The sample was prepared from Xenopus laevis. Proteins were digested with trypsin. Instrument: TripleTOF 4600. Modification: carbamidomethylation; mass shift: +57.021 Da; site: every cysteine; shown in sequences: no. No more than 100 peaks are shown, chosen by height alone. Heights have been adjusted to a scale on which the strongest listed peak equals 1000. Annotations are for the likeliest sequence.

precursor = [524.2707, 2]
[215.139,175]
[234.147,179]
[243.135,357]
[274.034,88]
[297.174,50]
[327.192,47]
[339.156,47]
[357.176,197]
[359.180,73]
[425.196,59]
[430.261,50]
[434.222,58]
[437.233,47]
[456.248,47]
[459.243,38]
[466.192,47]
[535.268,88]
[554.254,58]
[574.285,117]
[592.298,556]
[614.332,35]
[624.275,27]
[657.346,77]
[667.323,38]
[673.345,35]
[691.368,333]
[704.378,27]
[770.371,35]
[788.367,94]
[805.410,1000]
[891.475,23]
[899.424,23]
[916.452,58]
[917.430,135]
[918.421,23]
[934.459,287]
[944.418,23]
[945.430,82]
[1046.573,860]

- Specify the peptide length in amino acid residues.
  It has 10 residues.

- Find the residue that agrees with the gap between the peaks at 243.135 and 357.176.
  It works out to 114.041, which fits asparagine (N) (residue mass 114.043).

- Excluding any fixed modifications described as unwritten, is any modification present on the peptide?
  No modification to report.

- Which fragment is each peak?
  234.147 (y2 +SK) | 434.222 (y4 +AE) | 535.268 (y5 +T) | 592.298 (y6 +G) | 691.368 (y7 +V) | 805.410 (y8 +N) | 934.459 (y9 +E) | 243.135 (b2 +IE) | 357.176 (b3 +N) | 456.248 (b4 +V) | 574.285 (y6-H2O) | 673.345 (y7-H2O) | 916.452 (y9-H2O) | 917.430 (y9-NH3) | 215.139 (a2)

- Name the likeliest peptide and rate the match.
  {"IENVGTAESK": "99%"}

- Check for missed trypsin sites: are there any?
  It has none.

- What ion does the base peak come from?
  m/z 805.410 = y8; the last 8 residues (NVGTAESK), charge 1+.

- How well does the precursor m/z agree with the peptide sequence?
  m/z calculated: 524.2695. Resulting error: +2.3 ppm.